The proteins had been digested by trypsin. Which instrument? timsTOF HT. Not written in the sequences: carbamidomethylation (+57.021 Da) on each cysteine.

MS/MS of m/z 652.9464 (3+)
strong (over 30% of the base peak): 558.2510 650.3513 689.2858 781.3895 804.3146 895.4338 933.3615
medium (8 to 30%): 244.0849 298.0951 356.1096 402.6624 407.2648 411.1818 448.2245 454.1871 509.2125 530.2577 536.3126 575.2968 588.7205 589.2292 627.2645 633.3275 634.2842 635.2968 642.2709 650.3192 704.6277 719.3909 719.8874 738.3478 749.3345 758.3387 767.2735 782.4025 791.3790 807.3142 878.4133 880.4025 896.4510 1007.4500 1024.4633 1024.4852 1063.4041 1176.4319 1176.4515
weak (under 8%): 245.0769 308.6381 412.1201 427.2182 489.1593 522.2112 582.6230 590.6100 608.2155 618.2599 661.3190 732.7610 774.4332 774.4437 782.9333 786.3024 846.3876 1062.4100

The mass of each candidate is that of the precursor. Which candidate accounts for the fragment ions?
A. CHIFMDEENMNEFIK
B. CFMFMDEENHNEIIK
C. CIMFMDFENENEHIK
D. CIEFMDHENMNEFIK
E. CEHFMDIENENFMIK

Chosen: A (CHIFMDEENMNEFIK).

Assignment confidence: 99%
Peak assignments:
  245.0769 int(DE)
  298.0951 b2
  402.6624 b6^2
  407.2648 y3
  411.1818 b3
  448.2245 y7^2
  530.2577 a4
  536.3126 y4
  558.2510 b4
  588.7205 b9^2
  633.3275 y5-NH3
  650.3513 y5
  689.2858 b5
  767.2735 b12-NH3^2
  781.3895 y6
  786.3024 b6-H2O
  804.3146 b6
  878.4133 y7-NH3
  895.4338 y7
  933.3615 b7
  1007.4500 y8-NH3
  1024.4852 y8
  1062.4100 b8
  1176.4515 b9